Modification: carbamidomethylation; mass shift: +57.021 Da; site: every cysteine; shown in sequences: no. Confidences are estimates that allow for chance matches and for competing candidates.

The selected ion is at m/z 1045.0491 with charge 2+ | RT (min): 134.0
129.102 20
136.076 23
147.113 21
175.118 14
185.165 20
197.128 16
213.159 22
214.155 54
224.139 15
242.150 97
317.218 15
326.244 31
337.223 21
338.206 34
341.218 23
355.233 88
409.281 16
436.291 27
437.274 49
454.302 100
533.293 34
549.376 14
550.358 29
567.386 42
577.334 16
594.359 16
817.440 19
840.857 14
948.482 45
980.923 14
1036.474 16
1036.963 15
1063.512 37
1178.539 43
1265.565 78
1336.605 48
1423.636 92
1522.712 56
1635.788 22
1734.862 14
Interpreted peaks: y1-H2O 129.102 | y1 147.113 | internal IV-CO 185.165 | internal IV 213.159 | a2 214.155 | b2-H2O 224.139 | b2 242.150 | y3 317.218 | internal IIV 326.244 | b3-H2O 337.223 | b3-NH3 338.206 | b3 355.233 | b4-H2O 436.291 | b4-NH3 437.274 | b4 454.302 | y5 533.293 | b5-H2O 549.376 | b5-NH3 550.358 | b5 567.386 | y8 817.440 | y9 948.482 | y10 1063.512 | y11 1178.539 | y12 1265.565 | y13 1336.605 | y14 1423.636 | y15 1522.712 | y16 1635.788 | y17 1734.862
Peptide candidates:
1) QIIVIVSASN[+0.9840]DMGNISEAVK, 0.99
Modified residues: deamidation on N10
Precursor mass error: +3.1 ppm
Intensity explained: 87%
Bond coverage: 14 of 19
Measured neutral mass: 2088.084 Da

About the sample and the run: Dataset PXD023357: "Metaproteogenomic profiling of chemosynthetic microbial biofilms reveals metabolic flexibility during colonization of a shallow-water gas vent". Sample details: organism: microbial mat metagenome (Epsilon- and Gammaproteobacteria); material: filamentous microbial biofilm; setting: shallow-water marine gas vent, about 3 m depth; extract: total protein, Laemmli buffer and urea, in-gel trypsin digest; method: label-free nanoLC-MS/MS, C18, Q Exactive HF, data-dependent acquisition. Digestion protease: trypsin.